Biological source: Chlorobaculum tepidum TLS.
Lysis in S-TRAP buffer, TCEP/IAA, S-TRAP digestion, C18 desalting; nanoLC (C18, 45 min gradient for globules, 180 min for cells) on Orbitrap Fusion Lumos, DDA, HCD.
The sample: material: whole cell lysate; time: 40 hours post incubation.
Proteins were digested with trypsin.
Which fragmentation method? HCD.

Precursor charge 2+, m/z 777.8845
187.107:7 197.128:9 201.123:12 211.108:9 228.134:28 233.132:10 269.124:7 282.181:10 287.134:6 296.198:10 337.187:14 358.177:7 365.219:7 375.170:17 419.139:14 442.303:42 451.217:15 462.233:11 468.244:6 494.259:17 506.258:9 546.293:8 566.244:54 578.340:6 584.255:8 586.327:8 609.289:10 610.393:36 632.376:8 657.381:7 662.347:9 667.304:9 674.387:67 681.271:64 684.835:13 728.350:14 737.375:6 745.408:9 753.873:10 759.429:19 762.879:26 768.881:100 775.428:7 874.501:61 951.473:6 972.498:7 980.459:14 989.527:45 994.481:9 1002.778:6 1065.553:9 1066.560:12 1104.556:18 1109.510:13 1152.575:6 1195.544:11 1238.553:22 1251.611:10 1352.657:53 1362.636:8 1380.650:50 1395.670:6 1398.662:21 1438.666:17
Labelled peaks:
mz,ion
187.11,b2
201.12,int. SI
282.18,b3-H2O
287.13,y2-NH3
358.18,y3-NH3
451.22,b4
462.23,y4
566.24,b5
662.35,y6
681.27,b6
684.84,y12 2+
728.35,y13 2+
768.88,precursor-H2O 2+
775.43,y7
874.50,y8
972.50,y9-NH3
980.46,b9
989.53,y9
1104.56,y10
1238.55,y11-NH3
1251.61,b12
1352.66,a13
1362.64,b13-H2O
1380.65,b13
1438.67,y13-NH3
Peptide: VSIEDDVISISAER + a sodium ion in place of a proton (+21.982 Da) (site open), good
Protein's organism: Chlorobaculum tepidum | Neutral mass: 1553.754 Da